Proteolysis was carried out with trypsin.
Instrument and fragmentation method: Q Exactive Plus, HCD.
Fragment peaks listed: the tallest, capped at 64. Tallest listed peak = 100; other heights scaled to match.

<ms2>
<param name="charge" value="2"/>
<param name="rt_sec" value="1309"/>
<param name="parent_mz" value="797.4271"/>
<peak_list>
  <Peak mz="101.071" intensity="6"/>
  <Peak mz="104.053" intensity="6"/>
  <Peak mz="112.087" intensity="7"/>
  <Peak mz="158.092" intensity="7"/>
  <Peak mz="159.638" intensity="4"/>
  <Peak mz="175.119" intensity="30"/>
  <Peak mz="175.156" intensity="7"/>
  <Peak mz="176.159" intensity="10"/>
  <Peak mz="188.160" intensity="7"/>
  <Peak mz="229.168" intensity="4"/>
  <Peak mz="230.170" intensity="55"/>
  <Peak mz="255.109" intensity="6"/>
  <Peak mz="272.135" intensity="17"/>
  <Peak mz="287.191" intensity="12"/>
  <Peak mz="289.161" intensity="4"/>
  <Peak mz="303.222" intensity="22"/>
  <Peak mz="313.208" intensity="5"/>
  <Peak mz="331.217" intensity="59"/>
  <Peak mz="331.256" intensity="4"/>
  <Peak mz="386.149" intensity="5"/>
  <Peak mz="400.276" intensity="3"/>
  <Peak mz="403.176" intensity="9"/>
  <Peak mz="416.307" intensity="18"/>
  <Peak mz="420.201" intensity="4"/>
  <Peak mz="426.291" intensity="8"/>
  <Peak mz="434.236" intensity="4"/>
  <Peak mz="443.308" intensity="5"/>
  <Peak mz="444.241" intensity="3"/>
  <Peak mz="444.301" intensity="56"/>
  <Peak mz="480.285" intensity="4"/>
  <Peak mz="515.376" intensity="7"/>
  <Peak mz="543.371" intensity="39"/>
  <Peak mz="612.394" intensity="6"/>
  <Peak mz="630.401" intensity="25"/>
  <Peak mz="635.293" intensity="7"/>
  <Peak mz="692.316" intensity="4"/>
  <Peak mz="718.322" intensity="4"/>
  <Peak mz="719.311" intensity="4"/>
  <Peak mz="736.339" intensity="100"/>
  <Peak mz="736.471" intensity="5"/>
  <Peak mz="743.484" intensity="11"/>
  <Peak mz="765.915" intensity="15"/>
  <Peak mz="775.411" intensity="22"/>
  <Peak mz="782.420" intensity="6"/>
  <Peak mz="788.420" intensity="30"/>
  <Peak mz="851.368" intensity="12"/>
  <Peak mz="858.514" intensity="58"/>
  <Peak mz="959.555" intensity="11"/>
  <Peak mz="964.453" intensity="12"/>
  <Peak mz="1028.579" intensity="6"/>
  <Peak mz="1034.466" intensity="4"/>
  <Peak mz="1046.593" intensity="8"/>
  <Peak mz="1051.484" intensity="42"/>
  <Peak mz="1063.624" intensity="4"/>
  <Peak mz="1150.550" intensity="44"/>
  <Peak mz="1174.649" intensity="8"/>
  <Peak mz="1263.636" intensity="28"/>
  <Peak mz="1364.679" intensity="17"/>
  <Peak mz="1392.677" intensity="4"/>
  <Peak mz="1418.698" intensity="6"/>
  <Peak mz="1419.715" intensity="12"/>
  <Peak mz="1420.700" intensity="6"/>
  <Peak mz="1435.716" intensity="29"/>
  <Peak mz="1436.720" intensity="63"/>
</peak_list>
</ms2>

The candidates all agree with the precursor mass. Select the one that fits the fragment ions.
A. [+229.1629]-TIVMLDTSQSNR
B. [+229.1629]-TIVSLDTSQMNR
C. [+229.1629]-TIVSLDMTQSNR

Option B.

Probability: 99%
Marked peaks:
101.07	imm Q
104.05	imm M
112.09	imm R-NH3
158.09	y1-NH3
175.12	y1
230.17	tag ion
272.14	y2-NH3
289.16	y2
303.22	a1
331.22	b1
403.18	y3-NH3
416.31	a2
420.20	y3
426.29	b2-H2O
444.30	b2
515.38	a3
543.37	b3
612.39	b4-H2O
630.40	b4
635.29	y5
718.32	y6-H2O
719.31	y6-NH3
736.34	y6
743.48	b5
788.42	parent-H2O²⁺
851.37	y7
858.51	b6
959.56	b7
964.45	y8
1028.58	b8-H2O
1034.47	y9-NH3
1046.59	b8
1051.48	y9
1150.55	y10
1174.65	b9
1263.64	y11